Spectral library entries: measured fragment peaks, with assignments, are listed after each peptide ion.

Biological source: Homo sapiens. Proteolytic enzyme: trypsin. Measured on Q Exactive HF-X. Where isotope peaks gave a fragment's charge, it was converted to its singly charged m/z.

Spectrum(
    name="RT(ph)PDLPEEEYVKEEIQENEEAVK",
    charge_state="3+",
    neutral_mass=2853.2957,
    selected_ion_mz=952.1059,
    ms2=[(209.524, 195), (216.099, 81), (226.156, 54), (246.183, 66, "y_2"), (279.199, 57), (317.219, 88, "y_3"), (326.172, 52, "internal-PDL"), (330.061, 82), (338.124, 372, "b_2"), (351.253, 52), (390.229, 90), (408.239, 64), (410.028, 70), (428.039, 260), (479.299, 49), (508.002, 295), (550.204, 113, "b_4"), (574.234, 57, "b_9^2+"), (604.361, 501), (663.288, 129, "b_5"), (681.797, 50), (689.349, 64, "y_6"), (723.363, 58, "y_12^2+"), (780.343, 61), (781.328, 53), (782.708, 282), (783.054, 193), (783.379, 85), (801.385, 68), (818.409, 68), (898.901, 52), (910.449, 60, "y_15-NH3^2+"), (914.112, 64), (925.784, 58), (929.429, 52, "y_8-NH3"), (946.446, 165, "y_8"), (955.432, 69), (964.491, 62), (974.530, 55), (1059.530, 81, "y_9"), (1100.529, 73), (1109.516, 147), (1122.543, 169), (1123.025, 111), (1153.062, 79, "y_19^2+"), (1164.570, 114), (1165.046, 87), (1173.080, 75), (1188.584, 118, "y_10"), (1189.568, 69), (1212.543, 85, "b_10-H3PO4"), (1213.558, 93), (1259.606, 163), (1266.489, 192), (1300.592, 61, "y_11-NH3"), (1310.528, 70, "b_10"), (1311.599, 204, "b_11-H3PO4"), (1317.609, 180, "y_11"), (1409.586, 113, "b_11"), (1445.706, 139, "y_12"), (2292.947, 143), (2328.086, 152), (2346.128, 956), (2756.333, 1000)]
)
Estimated confidence: 99%